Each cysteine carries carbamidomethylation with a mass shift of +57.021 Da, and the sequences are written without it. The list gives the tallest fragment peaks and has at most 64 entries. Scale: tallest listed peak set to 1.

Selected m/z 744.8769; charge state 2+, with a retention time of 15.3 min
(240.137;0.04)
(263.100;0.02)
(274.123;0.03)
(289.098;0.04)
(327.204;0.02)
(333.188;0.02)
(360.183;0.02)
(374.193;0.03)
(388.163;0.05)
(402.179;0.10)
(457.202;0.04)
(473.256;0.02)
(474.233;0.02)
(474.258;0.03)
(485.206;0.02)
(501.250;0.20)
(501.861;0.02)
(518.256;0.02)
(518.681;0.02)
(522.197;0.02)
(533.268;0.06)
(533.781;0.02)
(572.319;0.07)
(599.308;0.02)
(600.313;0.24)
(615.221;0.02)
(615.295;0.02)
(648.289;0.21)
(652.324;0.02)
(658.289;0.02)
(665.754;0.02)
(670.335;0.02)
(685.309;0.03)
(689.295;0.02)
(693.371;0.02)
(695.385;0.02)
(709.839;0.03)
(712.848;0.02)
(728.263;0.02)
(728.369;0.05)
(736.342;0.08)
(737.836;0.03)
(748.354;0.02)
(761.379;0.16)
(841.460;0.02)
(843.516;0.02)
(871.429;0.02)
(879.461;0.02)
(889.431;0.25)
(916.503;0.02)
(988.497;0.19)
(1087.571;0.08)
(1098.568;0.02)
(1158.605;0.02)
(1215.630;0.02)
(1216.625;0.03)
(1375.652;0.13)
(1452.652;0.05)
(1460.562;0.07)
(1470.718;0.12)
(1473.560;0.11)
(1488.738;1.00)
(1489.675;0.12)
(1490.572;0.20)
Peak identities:
y3 333.188
y5 533.268
y6 648.289
y7 761.379
y8 889.431
y9 988.497
y10 1087.571
y11 1158.605
y12 1215.630
y13 1375.652
b2 274.123
b4 402.179
b5 501.250
b6 600.313
b7 728.369
b8 841.460
y8-H2O 871.429
y12-H2O^2+ 599.308
a5 473.256
a6 572.319
prec 1488.738
CGA internal 289.098
VVQ internal 327.204
CGAV internal 388.163
y12 isotope 1216.625
Putative peptide: LCGAVVQIDEATGR
Posterior probability: 0.99
Chemical formula: C61H105N19O22S
Mass error: -0.7 ppm
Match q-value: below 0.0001
Precursor neutral mass: 1487.739 Da
Residues the ladder does not order: E10-A11, T12-R14

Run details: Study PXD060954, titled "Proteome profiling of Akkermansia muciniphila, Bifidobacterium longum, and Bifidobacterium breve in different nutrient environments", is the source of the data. Origin (species): Akkermansia muciniphila ATCC BAA-835. Sample conditions: strain: ATCC BAA-835; treatment: monoculture; medium: BHI base medium; material: cell pellet; time: 24 h. The protease used was trypsin. Run on timsTOF Pro.